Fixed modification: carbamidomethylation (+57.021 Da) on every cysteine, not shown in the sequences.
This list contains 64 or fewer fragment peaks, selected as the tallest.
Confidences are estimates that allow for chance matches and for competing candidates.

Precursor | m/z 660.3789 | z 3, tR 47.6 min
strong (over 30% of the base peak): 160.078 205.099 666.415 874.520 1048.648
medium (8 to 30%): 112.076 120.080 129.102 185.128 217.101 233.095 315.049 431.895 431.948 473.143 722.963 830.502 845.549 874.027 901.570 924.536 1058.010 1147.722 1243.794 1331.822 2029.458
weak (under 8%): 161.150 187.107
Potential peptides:
1. MTSTNLALVFGSALLKKGK (confidence 0.90)
PTMs: none
Formula: C89H155N23O25S
Calculated mass: 1978.1285 Da
Share of listed intensity explained: 56%
From protein: Rho GTPase-activating protein 36 (ARHGAP36, Q6ZRI8)
Residues: 374-392
Stretches of unproven order: T4-N5, A7-L8, G11-K19
Labelled peaks: 120.080 F immonium | 129.102 y1-H2O | 185.128 int(LA) | 187.107 y2-NH3 | 205.099 a2 | 233.095 b2 | 666.415 y13^2 | 722.963 y14^2 | 830.502 y16^2 | 874.027 y17^2 | 901.570 y9 | 924.536 y18^2 | 1048.648 y10 | 1147.722 y11 | 1243.794 y12-NH3 | 1331.822 y13

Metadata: Species: Homo sapiens. Proteolysis was carried out with trypsin. Tandem mass spectra were obtained by HCD.